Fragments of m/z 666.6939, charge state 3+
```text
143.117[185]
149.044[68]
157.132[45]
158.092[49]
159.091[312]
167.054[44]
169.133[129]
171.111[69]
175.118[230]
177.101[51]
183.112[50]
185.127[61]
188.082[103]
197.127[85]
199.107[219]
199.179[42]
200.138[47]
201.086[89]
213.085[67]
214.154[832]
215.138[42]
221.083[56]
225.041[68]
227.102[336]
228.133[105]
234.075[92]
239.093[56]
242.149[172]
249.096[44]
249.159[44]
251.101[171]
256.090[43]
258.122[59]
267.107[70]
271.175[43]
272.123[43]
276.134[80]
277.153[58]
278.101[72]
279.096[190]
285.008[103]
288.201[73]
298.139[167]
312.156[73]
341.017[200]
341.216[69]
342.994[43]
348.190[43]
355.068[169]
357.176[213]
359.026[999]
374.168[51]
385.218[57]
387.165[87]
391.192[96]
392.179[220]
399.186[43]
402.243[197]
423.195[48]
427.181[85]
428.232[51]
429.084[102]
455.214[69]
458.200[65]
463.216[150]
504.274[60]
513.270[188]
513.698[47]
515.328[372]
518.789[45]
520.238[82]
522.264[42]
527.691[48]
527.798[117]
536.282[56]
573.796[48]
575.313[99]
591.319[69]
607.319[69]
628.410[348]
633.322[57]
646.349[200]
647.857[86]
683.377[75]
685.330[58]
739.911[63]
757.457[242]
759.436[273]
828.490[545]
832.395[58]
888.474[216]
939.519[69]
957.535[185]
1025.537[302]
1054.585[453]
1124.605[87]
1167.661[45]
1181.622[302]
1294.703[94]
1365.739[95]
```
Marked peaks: a2 (214.154), y9 (1025.537), y11 (1181.622), y7 (759.436), y1 (175.118), int LDY (392.179), y8 (888.474), b3 (357.176), y6 (646.349), y9^2+ (513.270), b2 (242.149), int DYLA (463.216), y5 (575.313), y3 (391.192), y13 (1365.739), y12 (1294.703), y10 (1124.605), y12^2+ (647.857), b4 (520.238), y13^2+ (683.377), y11^2+ (591.319), int AIGV (341.216), y14^2+ (739.911), y4 (504.274), b5 (633.322), y3-NH3 (374.168), y1-NH3 (158.092), int GVHE (423.195), int YLA (348.190)
Putative peptide: [Carbamidomethyl]-ALDYLAIGVHELAAISER (70%); none of these (30%)

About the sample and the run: Sample details: genotype: wild type. Digestion of the proteins employed trypsin. Fragment ions were generated by HCD.